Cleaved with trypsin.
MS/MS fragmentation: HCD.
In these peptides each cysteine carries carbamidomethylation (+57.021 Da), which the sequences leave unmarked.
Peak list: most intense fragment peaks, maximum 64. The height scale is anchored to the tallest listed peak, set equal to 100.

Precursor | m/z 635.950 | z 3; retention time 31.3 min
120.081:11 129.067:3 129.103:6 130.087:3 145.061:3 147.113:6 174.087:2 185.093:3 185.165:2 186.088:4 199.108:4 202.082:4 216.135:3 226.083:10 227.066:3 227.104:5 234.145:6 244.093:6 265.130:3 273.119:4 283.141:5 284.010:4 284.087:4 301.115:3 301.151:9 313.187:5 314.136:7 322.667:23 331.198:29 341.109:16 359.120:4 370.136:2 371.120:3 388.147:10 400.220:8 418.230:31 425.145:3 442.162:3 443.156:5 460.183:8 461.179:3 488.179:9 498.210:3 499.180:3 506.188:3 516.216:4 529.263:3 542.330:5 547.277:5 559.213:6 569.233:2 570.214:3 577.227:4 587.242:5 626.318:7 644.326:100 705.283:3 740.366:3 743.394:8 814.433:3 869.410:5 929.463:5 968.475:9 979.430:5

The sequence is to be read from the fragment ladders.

Precursor record: m/z 635.950 | charge 3+ | neutral mass 1904.828 Da.

Here is the y series, read from the C-terminus and starting from water plus a proton (19.018):
y1 147.113: +128.095 = K
y2 234.145: +87.032 = S
y3 331.198: +97.053 = P
y4 418.230: +87.032 = S
y5 547.277: +129.047 = E
y6 644.326: +97.049 = P
y7 743.394: +99.068 = V
y8 814.433: +71.039 = A
y9 929.463: +115.030 = D
Spacing between the final y ion and MH+: 976.37 = an unresolved gap

b-ion ladder, read starting at the N-terminus, from a single proton (1.007):
b2 244.093: +243.086 = tentatively D + Q, or E + N, or G + W, order unknown
b3 359.120: +115.027 = D
b4 506.188: +147.068 = F
b5 577.227: +71.039 = A
b6 705.283: +128.056 = Q

Joining the ladders at b 705.283 and y 929.463: 272.10 = an unresolved gap

That gives [243.086 Da]DFAQ[272.10 Da]DAVPESPSK; these steps do not settle the rest.

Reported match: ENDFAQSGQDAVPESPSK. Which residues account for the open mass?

EN accounts for the 243.086 gap (calc. 243.086).
SGQ accounts for the 272.10 gap (calc. 272.112).
Total: 1904.839 Da calculated, 1904.828 Da from the precursor.

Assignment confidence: high, 90%
Peak assignments:
120.081  immonium F
129.103  y1-H2O
130.087  y1-NH3
145.061  SG internal
147.113  y1
185.093  SP internal
186.088  GQ internal
199.108  PE-CO internal
216.135  y2-H2O
226.083  b2-H2O
227.066  b2-NH3
227.104  PE internal
234.145  y2
244.093  b2
273.119  QSG internal
301.115  GQD internal
313.187  y3-H2O
314.136  PES internal
322.667  y6++
331.198  y3
341.109  b3-H2O
359.120  b3
388.147  SGQD internal
400.220  y4-H2O
418.230  y4
488.179  b4-H2O
506.188  b4
529.263  y10++
547.277  y5
559.213  b5-H2O
577.227  b5
626.318  y6-H2O
644.326  y6
705.283  b6
743.394  y7
814.433  y8
929.463  y9